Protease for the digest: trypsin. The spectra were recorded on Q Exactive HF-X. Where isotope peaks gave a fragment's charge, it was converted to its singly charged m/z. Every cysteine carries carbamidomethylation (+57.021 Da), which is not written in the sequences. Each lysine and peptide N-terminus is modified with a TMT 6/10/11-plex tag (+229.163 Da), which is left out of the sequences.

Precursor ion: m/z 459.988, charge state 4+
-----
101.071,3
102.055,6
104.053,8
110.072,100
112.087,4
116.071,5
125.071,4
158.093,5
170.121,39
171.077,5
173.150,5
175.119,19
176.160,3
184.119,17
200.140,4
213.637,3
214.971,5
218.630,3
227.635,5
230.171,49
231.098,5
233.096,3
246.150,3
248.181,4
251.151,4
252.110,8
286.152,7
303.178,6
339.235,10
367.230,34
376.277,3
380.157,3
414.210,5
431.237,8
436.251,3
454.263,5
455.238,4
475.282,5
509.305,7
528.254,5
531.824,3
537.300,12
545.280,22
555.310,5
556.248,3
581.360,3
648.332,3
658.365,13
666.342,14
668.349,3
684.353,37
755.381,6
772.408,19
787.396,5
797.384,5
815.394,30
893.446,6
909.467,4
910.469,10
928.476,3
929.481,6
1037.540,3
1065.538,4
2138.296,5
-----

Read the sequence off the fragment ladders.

Charge 4+ and m/z 459.988 put the neutral mass of the precursor at 1835.923 Da.

y series, C-terminal residue first, counted from water plus a proton (19.018):
y1 175.119: +156.101 = R
y2 303.178: +128.059 = Q
y3 431.237: +128.059 = Q
y4 545.280: +114.043 = N
y5 658.365: +113.085 = L/I
y6 772.408: +114.043 = N
y7 909.467: +137.059 = H
MH+ minus the last y ion: 927.46 = residues left unassigned

In the b series, reading runs from the N-terminus and begins at a proton (1.007):
b1 367.230: +366.223 = H with the terminal +229.16
b2 454.263: +87.033 = S
b3 555.310: +101.047 = T
b4 684.353: +129.043 = E
b5 815.394: +131.041 = M
b6 928.476: +113.082 = L/I
b7 1065.538: +137.062 = H

So the match is HSTEMLHNLNQQR, and its mass works out to 1835.926 Da. These steps cannot tell L from I.

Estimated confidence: 99%
Annotation:
y1+ 175.119
y2+ 303.178
y3+ 431.237
y4+ 545.280
y5+ 658.365
y6+ 772.408
y7+ 909.467
y7++ 455.238
b1+ 367.230
b1++ 184.119
b2+ 454.263
b2++ 227.635
b3+ 555.310
b4+ 684.353
b5+ 815.394
b6+ 928.476
b7+ 1065.538
y1-NH3+ 158.093
y2-NH3+ 286.152
y3-NH3+ 414.210
y4-NH3+ 528.254
y6-NH3+ 755.381
b2-H2O+ 436.251
b2-H2O++ 218.630
b3-H2O+ 537.300
b4-H2O+ 666.342
b5-H2O+ 797.384
b6-H2O+ 910.469
a1+ 339.235
a5+ 787.396
a7+ 1037.540
int TE 231.098
int LH 251.151
int HN 252.110
Q immonium 101.071
E immonium 102.055
M immonium 104.053
H immonium 110.072
R-NH3 immonium 112.087
tag ion 230.171